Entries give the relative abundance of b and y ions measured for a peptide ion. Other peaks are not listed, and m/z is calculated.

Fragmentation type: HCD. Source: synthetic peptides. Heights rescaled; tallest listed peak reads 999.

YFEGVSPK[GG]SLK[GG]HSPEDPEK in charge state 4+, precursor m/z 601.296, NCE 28
```
147.113 = 150 [y1],
187.108 = 30 [y3++],
276.155 = 30 [y2],
311.139 = 470 [b2],
357.669 = 30 [y6++],
373.208 = 839 [y3],
440.182 = 90 [b3],
469.714 = 50 [y8++],
488.235 = 60 [y4],
497.203 = 70 [b4],
573.960 = 799 [y13+++],
590.783 = 90 [y9++],
596.271 = 60 [b5],
602.971 = 669 [y14+++],
635.994 = 60 [y15+++],
647.325 = 50 [y10++],
655.001 = 400 [y16+++],
683.304 = 40 [b6],
690.841 = 230 [y11++],
698.015 = 549 [y17+++],
714.330 = 240 [y6],
747.038 = 380 [y18+++],
801.362 = 180 [y7],
811.910 = 120 [y12++],
844.923 = 150 [b13++],
860.437 = 999 [y13++],
903.953 = 749 [y14++],
938.421 = 80 [y8],
953.487 = 50 [y15++],
981.998 = 200 [y16++]
```

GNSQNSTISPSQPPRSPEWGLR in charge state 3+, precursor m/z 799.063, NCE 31
```
172.072 = 100 [b2],
175.119 = 60 [y1],
259.104 = 90 [b3],
387.162 = 20 [b4],
501.205 = 20 [b5],
531.304 = 90 [y4],
588.237 = 10 [b6],
597.823 = 160 [y10++],
661.852 = 20 [y11++],
705.368 = 20 [y12++],
753.894 = 480 [y13++],
757.399 = 10 [y6],
776.379 = 10 [b15++],
797.410 = 999 [y14++],
844.431 = 10 [y7],
853.952 = 529 [y15++],
904.476 = 440 [y16++],
947.992 = 509 [y17++],
1005.014 = 559 [y18++],
1069.043 = 60 [y19++],
1112.559 = 40 [y20++]
```

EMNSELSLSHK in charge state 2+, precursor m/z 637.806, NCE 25
```
147.113 = 290 [y1],
261.090 = 350 [b2],
284.172 = 120 [y2],
371.204 = 450 [y3],
484.288 = 130 [y4],
507.764 = 609 [y9++],
571.320 = 799 [y5],
573.285 = 120 [y10++],
684.404 = 999 [y6],
813.446 = 460 [y7],
900.479 = 569 [y8],
1014.521 = 949 [y9],
1128.499 = 80 [b10]
```

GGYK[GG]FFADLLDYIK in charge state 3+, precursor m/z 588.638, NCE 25
```
115.050 = 40 [b2],
147.113 = 90 [y1],
260.197 = 40 [y2],
278.114 = 40 [b3],
326.189 = 40 [y5++],
382.731 = 90 [y6++],
407.698 = 100 [b6++],
423.260 = 90 [y3],
440.245 = 40 [y7++],
443.216 = 100 [b7++],
475.763 = 50 [y8++],
500.730 = 120 [b8++],
520.251 = 170 [b4],
538.287 = 509 [y4],
549.297 = 50 [y9++],
557.272 = 60 [b9++],
613.814 = 10 [b10++],
622.832 = 40 [y10++],
651.371 = 999 [y5],
667.320 = 320 [b5],
671.327 = 10 [b11++],
743.901 = 170 [y11++],
764.455 = 340 [y6],
814.388 = 320 [b6],
825.432 = 120 [y12++],
879.482 = 829 [y7],
885.425 = 150 [b7],
950.519 = 509 [y8],
1000.452 = 360 [b8],
1097.588 = 70 [y9],
1113.536 = 120 [b9],
1244.656 = 20 [y10]
```

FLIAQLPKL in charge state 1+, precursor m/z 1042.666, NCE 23
```
260.197 = 20 [y2],
261.160 = 30 [b2],
357.250 = 160 [y3],
374.244 = 60 [b3],
445.281 = 50 [b4],
470.334 = 160 [y4],
573.340 = 390 [b5],
598.392 = 110 [y5],
686.424 = 999 [b6],
782.513 = 80 [y7],
783.476 = 50 [b7],
911.571 = 50 [b8]
```

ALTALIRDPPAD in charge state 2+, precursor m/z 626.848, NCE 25
```
134.045 = 50 [y1],
185.128 = 480 [b2],
286.176 = 440 [b3],
302.135 = 410 [y3],
357.213 = 420 [b4],
399.187 = 899 [y4],
427.758 = 20 [b8++],
448.745 = 110 [y8++],
470.297 = 420 [b5],
476.285 = 140 [b9++],
484.264 = 30 [y9++],
514.214 = 300 [y5],
524.811 = 150 [b10++],
534.788 = 340 [y10++],
560.330 = 120 [b11++],
583.381 = 90 [b6],
591.330 = 40 [y11++],
670.315 = 599 [y6],
739.482 = 410 [b7],
783.400 = 999 [y7],
854.509 = 559 [b8],
896.484 = 589 [y8],
951.562 = 210 [b9],
967.521 = 390 [y9],
1068.568 = 500 [y10],
1119.652 = 20 [b11]
```

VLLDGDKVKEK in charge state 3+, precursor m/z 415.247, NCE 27
```
147.113 = 100 [y1],
213.160 = 190 [b2],
276.155 = 60 [y2],
316.211 = 10 [y5++],
402.235 = 220 [y7++],
404.250 = 60 [y3],
459.748 = 320 [y8++],
503.319 = 60 [y4],
516.290 = 999 [y9++],
572.832 = 509 [y10++],
613.319 = 20 [b6],
631.414 = 50 [y5],
741.414 = 20 [b7],
746.441 = 20 [y6],
803.462 = 120 [y7],
918.489 = 220 [y8],
1031.573 = 20 [y9]
```

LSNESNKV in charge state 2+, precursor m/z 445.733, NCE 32
```
118.086 = 80 [y1],
201.123 = 370 [b2],
246.181 = 280 [y2],
360.224 = 190 [y3],
387.193 = 40 [b7++],
447.256 = 310 [y4],
576.299 = 180 [y5],
690.342 = 549 [y6],
777.374 = 999 [y7]
```

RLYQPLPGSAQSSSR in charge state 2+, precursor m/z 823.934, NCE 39
```
175.119 = 560 [y1],
262.151 = 136 [y2],
270.192 = 91 [b2],
349.183 = 106 [y3],
433.256 = 272 [b3],
436.215 = 136 [y4],
438.712 = 136 [y9++],
561.314 = 500 [b4],
564.274 = 76 [y5],
635.311 = 91 [y6],
658.367 = 106 [b5],
722.343 = 106 [y7],
771.451 = 711 [b6],
779.364 = 166 [y8],
876.417 = 802 [y9],
925.525 = 76 [b8],
989.501 = 121 [y10],
1012.557 = 121 [b9],
1083.595 = 166 [b10],
1086.554 = 999 [y11],
1211.653 = 76 [b11],
1214.612 = 91 [y12],
1377.676 = 257 [y13],
1490.760 = 242 [y14]
```

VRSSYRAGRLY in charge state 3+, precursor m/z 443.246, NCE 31
```
172.108 = 10 [b3++],
182.081 = 619 [y1],
256.177 = 100 [b2],
290.166 = 50 [y5++],
295.165 = 80 [y2],
297.156 = 20 [b5++],
343.209 = 40 [b3],
368.217 = 50 [y6++],
375.206 = 370 [b6++],
410.725 = 30 [b7++],
430.241 = 370 [b4],
439.236 = 70 [b8++],
449.748 = 80 [y7++],
493.264 = 100 [y8++],
508.288 = 330 [y4],
517.286 = 60 [b9++],
536.780 = 999 [y9++],
573.828 = 30 [b10++],
579.325 = 579 [y5],
593.304 = 190 [b5]
```

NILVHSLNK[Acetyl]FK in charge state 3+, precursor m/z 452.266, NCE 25
```
147.113 = 50 [y1],
228.134 = 120 [b2],
294.181 = 30 [y2],
341.218 = 10 [b3],
458.256 = 529 [y7++],
464.287 = 20 [y3],
507.790 = 460 [y8++],
564.332 = 999 [y9++],
578.330 = 130 [y4],
620.874 = 130 [y10++],
691.414 = 50 [y5],
778.446 = 170 [y6],
915.505 = 70 [y7]
```

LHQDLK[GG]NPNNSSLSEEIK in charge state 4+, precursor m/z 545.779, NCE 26
```
147.113 = 70 [y1],
251.150 = 120 [b2],
260.197 = 90 [y2],
303.161 = 90 [y5++],
304.164 = 30 [b5++],
359.703 = 60 [y6++],
379.209 = 40 [b3],
389.239 = 50 [y3],
403.219 = 20 [y7++],
425.233 = 130 [b6++],
430.218 = 50 [b10+++],
459.229 = 120 [b11+++],
482.254 = 170 [b7++],
494.236 = 140 [b4],
518.282 = 160 [y4],
530.780 = 20 [b8++],
587.802 = 170 [b9++],
605.314 = 999 [y5],
607.320 = 230 [b5],
609.304 = 100 [y11++],
644.823 = 260 [b10++],
666.326 = 90 [y12++],
688.339 = 120 [b11++],
718.398 = 539 [y6],
731.855 = 270 [b12++],
787.394 = 50 [y13++],
788.397 = 60 [b13++],
805.430 = 430 [y7],
849.458 = 50 [b6],
892.462 = 100 [y8],
963.501 = 70 [b7],
1006.505 = 40 [y9]
```

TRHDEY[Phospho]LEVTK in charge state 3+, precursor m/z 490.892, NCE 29
```
147.113 = 350 [y1],
198.111 = 50 [b3++],
248.160 = 350 [y2],
255.625 = 310 [b4++],
258.156 = 120 [b2],
295.181 = 10 [y5++],
320.146 = 320 [b5++],
347.229 = 210 [y3],
395.215 = 160 [b3],
441.661 = 999 [b6++],
498.203 = 340 [b7++],
510.242 = 210 [b4],
538.731 = 30 [y8++],
562.724 = 859 [b8++],
589.356 = 240 [y5],
607.260 = 90 [y9++],
612.258 = 110 [b9++],
639.284 = 190 [b5],
662.782 = 70 [b10++],
685.311 = 40 [y10++],
832.385 = 200 [y6],
882.314 = 240 [b6],
961.428 = 90 [y7],
995.398 = 140 [b7],
1076.455 = 30 [y8],
1124.441 = 300 [b8],
1223.509 = 30 [b9]
```